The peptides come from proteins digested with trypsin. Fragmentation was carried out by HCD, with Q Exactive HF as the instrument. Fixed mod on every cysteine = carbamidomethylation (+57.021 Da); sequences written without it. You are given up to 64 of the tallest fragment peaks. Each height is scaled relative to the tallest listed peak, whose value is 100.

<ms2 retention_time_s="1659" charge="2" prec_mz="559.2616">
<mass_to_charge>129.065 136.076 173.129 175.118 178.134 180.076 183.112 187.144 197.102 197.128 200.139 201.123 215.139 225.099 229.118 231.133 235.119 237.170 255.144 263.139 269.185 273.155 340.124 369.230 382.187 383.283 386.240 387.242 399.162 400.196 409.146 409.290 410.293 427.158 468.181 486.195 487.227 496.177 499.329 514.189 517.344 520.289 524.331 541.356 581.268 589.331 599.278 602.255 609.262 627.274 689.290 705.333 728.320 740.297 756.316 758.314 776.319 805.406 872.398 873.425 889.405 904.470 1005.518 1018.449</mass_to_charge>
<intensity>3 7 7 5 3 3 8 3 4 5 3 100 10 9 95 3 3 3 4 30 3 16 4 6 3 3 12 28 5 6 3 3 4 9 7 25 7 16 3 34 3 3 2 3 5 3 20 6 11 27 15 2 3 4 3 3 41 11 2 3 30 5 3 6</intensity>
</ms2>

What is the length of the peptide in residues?
Residues: 10.

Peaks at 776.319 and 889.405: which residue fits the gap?
It works out to 113.086, which fits leucine or isoleucine (L/I) (residue mass 113.084).

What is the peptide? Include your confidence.
VEISSDSHPF (99%)

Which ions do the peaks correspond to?
y2 = 263.139; y3 = 400.196; y4 = 487.227; y5 = 602.255; y6 = 689.290; y7 = 776.319; y8 = 889.405; y9 = 1018.449; b2 = 229.118; y3-H2O = 382.187; y7-H2O = 758.314; a2 = 201.123; internal-SH-CO = 197.102; internal-SH = 225.099; internal-HP = 235.119; internal-DSH = 340.124; internal-SDSH = 427.158